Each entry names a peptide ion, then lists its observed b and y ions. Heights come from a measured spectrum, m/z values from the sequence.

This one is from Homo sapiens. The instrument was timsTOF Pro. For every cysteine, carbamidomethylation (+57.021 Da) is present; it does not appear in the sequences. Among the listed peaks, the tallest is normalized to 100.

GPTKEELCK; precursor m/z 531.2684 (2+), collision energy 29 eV
  [256.129]=54 "b3+"
  [307.143]=100 "y2+"
  [384.224]=8 "b4+"
  [420.228]=22 "y3+"
  [513.267]=19 "b5+"
  [549.270]=44 "y4+"
  [642.309]=34 "b6+"
  [678.313]=56 "y5+"
  [755.393]=19 "b7+"
  [806.408]=26 "y6+"
  [907.455]=60 "y7+"
  [915.424]=20 "b8+"
  [1004.508]=25 "y8+"

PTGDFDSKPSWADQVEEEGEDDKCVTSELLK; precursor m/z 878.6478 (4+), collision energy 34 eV
  [371.156]=49 "b4+"
  [373.281]=58 "y3+"
  [475.255]=48 "y8++"
  [502.324]=27 "y4+"
  [516.735]=37 "b10++"
  [518.225]=26 "b5+"
  [589.356]=48 "y5+"
  [596.816]=27 "y10++"
  [609.775]=24 "b11++"
  [633.251]=24 "b6+"
  [645.293]=46 "b12++"
  [690.403]=22 "y6+"
  [702.807]=57 "b13++"
  [720.284]=48 "b7+"
  [747.361]=73 "y13++"
  [766.836]=58 "b14++"
  [789.472]=39 "y7+"
  [811.883]=49 "y14++"
  [848.378]=27 "b8+"
  [876.404]=15 "y15++"
  [880.892]=35 "b16++"
  [940.925]=59 "y16++"
  [945.413]=48 "b17++"
  [949.502]=59 "y8+"
  [990.459]=26 "y17++"
  [1009.934]=53 "b18++"
  [1038.445]=14 "b19++"
  [1054.489]=100 "y18++"
  [1102.966]=57 "b20++"
  [1112.002]=22 "y19++"
  [1147.521]=40 "y20++"
  [1160.480]=40 "b21++"
  [1217.993]=61 "b22++"
  [1218.543]=27 "b11+"
  [1240.560]=26 "y21++"
  [1284.076]=11 "y22++"
  [1332.603]=81 "y23++"
  [1462.114]=29 "b26++"
  [1628.727]=12 "y28++"

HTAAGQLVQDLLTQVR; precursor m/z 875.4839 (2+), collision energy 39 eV
  [239.114]=31 "b2+"
  [274.187]=42 "y2+"
  [310.151]=85 "b3+"
  [381.188]=44 "b4+"
  [402.246]=72 "y3+"
  [438.210]=59 "b5+"
  [503.294]=93 "y4+"
  [566.268]=100 "b6+"
  [616.378]=27 "y5+"
  [679.352]=63 "b7+"
  [729.462]=64 "y6+"
  [778.421]=12 "b8+"
  [844.489]=27 "y7+"
  [972.547]=14 "y8+"
  [1021.506]=30 "b10+"
  [1071.616]=53 "y9+"
  [1134.590]=68 "b11+"
  [1184.700]=14 "y10+"
  [1247.674]=16 "b12+"
  [1369.780]=31 "y12+"
  [1440.817]=26 "y13+"
  [1511.854]=26 "y14+"
  [1612.902]=12 "y15+"

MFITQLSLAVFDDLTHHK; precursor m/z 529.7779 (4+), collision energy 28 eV
  [284.172]=100 "y2+"
  [506.746]=55 "y8++"
  [556.280]=27 "y9++"
  [591.799]=52 "y10++"
  [621.307]=74 "b5+"
  [635.362]=23 "y5+"
  [750.389]=10 "y6+"
  [865.416]=21 "y7+"
  [1012.485]=51 "y8+"

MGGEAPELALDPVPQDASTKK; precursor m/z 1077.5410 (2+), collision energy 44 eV
  [375.133]=44 "b4+"
  [446.170]=98 "b5+"
  [463.287]=19 "y4+"
  [534.325]=85 "y5+"
  [672.266]=100 "b7+"
  [785.350]=46 "b8+"
  [856.387]=68 "b9+"
  [874.463]=86 "y8+"
  [1070.584]=20 "y10+"
  [1084.498]=41 "b11+"
  [1185.611]=24 "y11+"

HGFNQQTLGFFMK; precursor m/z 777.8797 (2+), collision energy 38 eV
  [195.088]=35 "b2+"
  [278.153]=100 "y2+"
  [342.156]=39 "b3+"
  [425.222]=91 "y3+"
  [456.199]=59 "b4+"
  [572.290]=43 "y4+"
  [584.258]=67 "b5+"
  [629.312]=41 "y5+"
  [712.316]=49 "b6+"
  [742.396]=7 "y6+"
  [813.364]=12 "b7+"
  [843.443]=23 "y7+"
  [926.448]=23 "b8+"
  [971.502]=45 "y8+"
  [983.469]=28 "b9+"
  [1099.560]=16 "y9+"
  [1130.538]=41 "b10+"
  [1213.603]=26 "y10+"
  [1277.606]=7 "b11+"
  [1360.672]=6 "y11+"
  [1408.647]=28 "b12+"
  [1417.693]=34 "y12+"

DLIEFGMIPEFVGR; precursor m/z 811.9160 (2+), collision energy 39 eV
  [229.118]=89 "b2+"
  [232.140]=26 "y2+"
  [331.209]=49 "y3+"
  [342.202]=83 "b3+"
  [471.245]=82 "b4+"
  [478.277]=34 "y4+"
  [607.320]=26 "y5+"
  [618.313]=30 "b5+"
  [675.335]=65 "b6+"
  [704.373]=100 "y6+"
  [806.375]=42 "b7+"
  [817.457]=31 "y7+"
  [919.459]=32 "b8+"
  [948.497]=8 "y8+"
  [1005.519]=30 "y9+"
  [1016.512]=7 "b9+"
  [1152.587]=36 "y10+"
  [1281.630]=10 "y11+"
  [1394.714]=30 "y12+"

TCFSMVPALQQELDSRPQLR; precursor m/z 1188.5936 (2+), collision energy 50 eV
  [513.314]=23 "y4+"
  [627.227]=61 "b5+"
  [726.295]=23 "b6+"
  [756.448]=61 "y6+"
  [823.348]=57 "b7+"
  [871.474]=100 "y7+"

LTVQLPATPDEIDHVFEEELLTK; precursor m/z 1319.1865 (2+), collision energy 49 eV
  [314.207]=85 "b3+"
  [361.245]=45 "y3+"
  [442.266]=73 "b4+"
  [474.329]=25 "y4+"
  [555.350]=73 "b5+"
  [861.456]=100 "y7+"

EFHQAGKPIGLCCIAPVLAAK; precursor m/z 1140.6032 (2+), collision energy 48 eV
  [289.187]=55 "y3+"
  [402.271]=98 "y4+"
  [414.177]=97 "b3+"
  [542.236]=100 "b4+"
  [598.392]=81 "y6+"
  [613.273]=40 "b5+"
  [669.429]=37 "y7+"
  [670.294]=56 "b6+"
  [798.389]=81 "b7+"
  [942.544]=44 "y9+"
  [1008.526]=76 "b9+"
  [1215.659]=34 "y11+"

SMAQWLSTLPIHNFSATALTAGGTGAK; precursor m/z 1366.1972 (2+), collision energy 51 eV
  [490.262]=8 "y6+"
  [561.299]=31 "y7+"
  [604.255]=27 "b5+"
  [662.347]=17 "y8+"
  [717.339]=9 "b6+"
  [775.431]=10 "y9+"
  [1365.698]=11 "b12+"
  [1366.696]=100 "y15+"

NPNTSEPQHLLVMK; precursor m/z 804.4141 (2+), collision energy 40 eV
  [212.103]=20 "b2+"
  [278.153]=66 "y2+"
  [326.146]=25 "b3+"
  [377.222]=40 "y3+"
  [427.194]=33 "b4+"
  [490.306]=64 "y4+"
  [514.226]=30 "b5+"
  [603.390]=22 "y5+"
  [643.268]=37 "b6+"
  [740.321]=10 "b7+"
  [740.449]=41 "y6+"
  [868.380]=24 "b8+"
  [868.507]=16 "y7+"
  [965.560]=100 "y8+"
  [1005.438]=33 "b9+"
  [1094.603]=28 "y9+"
  [1118.522]=10 "b10+"
  [1181.635]=35 "y10+"
  [1231.607]=8 "b11+"
  [1282.682]=20 "y11+"
  [1330.675]=12 "b12+"
  [1396.725]=12 "y12+"
  [1461.715]=18 "b13+"